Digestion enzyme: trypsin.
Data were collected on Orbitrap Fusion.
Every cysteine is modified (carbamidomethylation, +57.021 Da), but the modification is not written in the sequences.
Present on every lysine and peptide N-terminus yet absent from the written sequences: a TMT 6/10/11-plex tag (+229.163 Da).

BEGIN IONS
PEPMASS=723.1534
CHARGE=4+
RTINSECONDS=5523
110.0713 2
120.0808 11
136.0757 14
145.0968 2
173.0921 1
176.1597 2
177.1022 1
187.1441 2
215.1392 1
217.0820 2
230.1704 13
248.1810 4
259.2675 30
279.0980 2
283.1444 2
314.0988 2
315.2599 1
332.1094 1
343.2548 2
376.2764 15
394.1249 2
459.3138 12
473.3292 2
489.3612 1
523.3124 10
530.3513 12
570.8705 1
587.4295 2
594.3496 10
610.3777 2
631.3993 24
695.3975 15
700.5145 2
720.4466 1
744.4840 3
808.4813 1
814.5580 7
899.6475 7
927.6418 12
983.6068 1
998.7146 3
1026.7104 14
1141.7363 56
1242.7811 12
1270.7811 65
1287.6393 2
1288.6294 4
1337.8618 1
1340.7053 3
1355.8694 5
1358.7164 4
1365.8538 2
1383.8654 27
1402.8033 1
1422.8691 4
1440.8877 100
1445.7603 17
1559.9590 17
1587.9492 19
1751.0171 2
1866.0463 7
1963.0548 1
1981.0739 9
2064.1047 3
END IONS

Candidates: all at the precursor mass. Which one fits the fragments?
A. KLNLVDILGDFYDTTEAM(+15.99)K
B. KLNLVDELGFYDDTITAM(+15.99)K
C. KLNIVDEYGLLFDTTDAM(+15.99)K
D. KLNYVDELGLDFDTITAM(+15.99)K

The answer is B, KLNLVDELGFYDDTITAM(+15.99)K.

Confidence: confident
Peak assignments: Imm-F at 120.0808 | Imm-Y at 136.0757 | int(TA-CO) at 145.0968 | int(TA) at 173.0921 | int(TI-CO) at 187.1441 | int(TI) at 215.1392 | int(DT) at 217.0820 | tag ion at 230.1704 | int(YD) at 279.0980 | int(DDT-H2O) at 314.0988 | int(DDT) at 332.1094 | y1 at 376.2764 | int(YDD) at 394.1249 | y2-CH4SO at 459.3138 | y2 at 523.3124 | y3-CH4SO at 530.3513 | b1 at 587.4295 | y3 at 594.3496 | y4-CH4SO at 631.3993 | y4 at 695.3975 | b2 at 700.5145 | y5-CH4SO at 744.4840 | y5 at 808.4813 | b3 at 814.5580 | a4 at 899.6475 | b4 at 927.6418 | a5 at 998.7146 | b5 at 1026.7104 | b6 at 1141.7363 | a7 at 1242.7811 | b7 at 1270.7811 | a8 at 1355.8694 | b8-H2O at 1365.8538 | b8 at 1383.8654 | b9-H2O at 1422.8691 | b9 at 1440.8877 | a10 at 1559.9590 | b10 at 1587.9492 | b11 at 1751.0171 | b12 at 1866.0463 | b13-H2O at 1963.0548 | b13 at 1981.0739 | b14-H2O at 2064.1047